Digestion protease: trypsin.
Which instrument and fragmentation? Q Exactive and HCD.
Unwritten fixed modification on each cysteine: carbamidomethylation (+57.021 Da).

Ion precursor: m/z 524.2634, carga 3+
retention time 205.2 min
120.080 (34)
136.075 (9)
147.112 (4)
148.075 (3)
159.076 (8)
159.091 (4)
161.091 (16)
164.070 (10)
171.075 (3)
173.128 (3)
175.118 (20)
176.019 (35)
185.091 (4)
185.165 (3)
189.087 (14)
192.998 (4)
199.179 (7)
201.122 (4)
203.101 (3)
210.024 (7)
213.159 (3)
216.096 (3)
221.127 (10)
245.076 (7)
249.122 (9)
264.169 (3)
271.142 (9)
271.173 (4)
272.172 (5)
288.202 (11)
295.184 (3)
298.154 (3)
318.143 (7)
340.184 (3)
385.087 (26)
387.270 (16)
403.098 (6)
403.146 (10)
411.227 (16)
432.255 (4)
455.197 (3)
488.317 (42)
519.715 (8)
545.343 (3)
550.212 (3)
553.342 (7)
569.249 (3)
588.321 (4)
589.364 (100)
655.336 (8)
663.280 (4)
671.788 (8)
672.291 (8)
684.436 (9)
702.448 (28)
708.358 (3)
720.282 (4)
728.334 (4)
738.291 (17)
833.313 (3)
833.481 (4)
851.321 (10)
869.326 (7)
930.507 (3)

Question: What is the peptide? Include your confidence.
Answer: TSFTGEDMLTTVLR
Assignment confidence: 0.99

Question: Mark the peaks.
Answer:
120.08,immonium F
159.08,TG internal
161.09,a2
171.08,b2-H2O
173.13,TV-CO internal
175.12,y1
185.09,TT-H2O internal
185.17,VL-CO internal
189.09,b2
201.12,TV internal
203.10,TT internal
213.16,VL internal
221.13,FT-CO internal
245.08,ED internal
249.12,FT internal
271.17,y2-NH3
288.20,y2
295.18,y5²⁺
318.14,b3-H2O
387.27,y3
403.15,TGED internal
488.32,y4
589.36,y5
684.44,y6-H2O
702.45,y6
720.28,b7-H2O
738.29,b7
833.48,y7
851.32,b8-H2O
869.33,b8
930.51,y8-H2O